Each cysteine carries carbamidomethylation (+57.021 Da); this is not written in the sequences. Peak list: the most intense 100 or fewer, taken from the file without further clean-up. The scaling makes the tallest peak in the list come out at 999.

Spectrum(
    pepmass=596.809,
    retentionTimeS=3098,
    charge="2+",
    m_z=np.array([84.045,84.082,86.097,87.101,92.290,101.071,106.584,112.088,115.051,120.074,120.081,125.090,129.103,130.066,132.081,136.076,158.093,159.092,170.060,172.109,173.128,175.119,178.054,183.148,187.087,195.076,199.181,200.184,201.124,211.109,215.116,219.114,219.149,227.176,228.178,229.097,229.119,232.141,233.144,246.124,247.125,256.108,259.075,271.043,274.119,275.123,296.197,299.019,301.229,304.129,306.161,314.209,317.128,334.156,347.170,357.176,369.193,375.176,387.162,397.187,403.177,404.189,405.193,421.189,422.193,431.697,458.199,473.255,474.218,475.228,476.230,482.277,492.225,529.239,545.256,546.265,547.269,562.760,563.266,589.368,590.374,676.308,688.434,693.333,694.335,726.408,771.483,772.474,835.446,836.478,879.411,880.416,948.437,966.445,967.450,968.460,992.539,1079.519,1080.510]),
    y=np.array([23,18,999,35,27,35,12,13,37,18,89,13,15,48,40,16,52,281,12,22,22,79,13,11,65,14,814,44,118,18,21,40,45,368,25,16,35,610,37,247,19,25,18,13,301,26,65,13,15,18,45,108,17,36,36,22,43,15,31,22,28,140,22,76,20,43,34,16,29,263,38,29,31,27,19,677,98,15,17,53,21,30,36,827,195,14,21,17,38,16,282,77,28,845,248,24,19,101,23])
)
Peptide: LLSWFAAGDGR (prob. 99%)
Formula: C55H81N15O15
Theoretical neutral mass: 1191.6037 Da
Matched intensity: 88%
Backbone bonds with an ion: 9 of 10
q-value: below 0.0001
Protein match: ATP synthase mitochondrial F1 complex assembly factor 1 (FUG_LOCUS472494, A0A2H3GNX0)
Protein positions: 311-321
Neutral mass: 1191.603 Da
Stretches of unproven order: none
Fragment matches: 86.097 immonium L/I; 87.101 immonium L/I iso1; 112.088 immonium R-NH3; 120.081 immonium F; 158.093 y1-NH3; 159.092 immonium W; 173.128 int. LS-CO; 175.119 y1; 199.181 a2; 200.184 a2 iso1; 201.124 int. LS; 215.116 y2-NH3; 219.114 int. FA; 227.176 b2; 228.178 b2 iso1; 232.141 y2; 233.144 y2 iso1; 246.124 int. SW-CO; 247.125 int. SW-CO iso1; 256.108 int. SW-H2O; 274.119 int. SW; 275.123 int. SW iso1; 296.197 b3-H2O; 306.161 int. WF-CO; 314.209 b3; 334.156 int. WF; 347.170 y3; 387.162 y4-NH3; 403.177 int. SWF-H2O; 404.189 y4; 405.193 int. WFA; 421.189 int. SWF; 422.193 int. SWF iso1; 431.697 y8-NH3++; 458.199 y5-NH3; 475.228 y5; 476.230 int. WFAA; 482.277 b4-H2O; 492.225 int. SWFA; 529.239 y6-NH3; 546.265 y6; 547.269 y6 iso1; 676.308 y7-NH3; 693.333 y7; 694.335 y7 iso1; 879.411 y8; 880.416 y8 iso1; 948.437 y9-H2O; 966.445 y9; 967.450 y9 iso1; 968.460 y9 iso2

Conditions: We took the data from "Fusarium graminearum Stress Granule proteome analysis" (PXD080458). Sample organism: Fusarium graminearum. The sample: extract: stress granule-enriched fraction. The enzyme used for digestion was trypsin. The mass spectrometer was Q Exactive.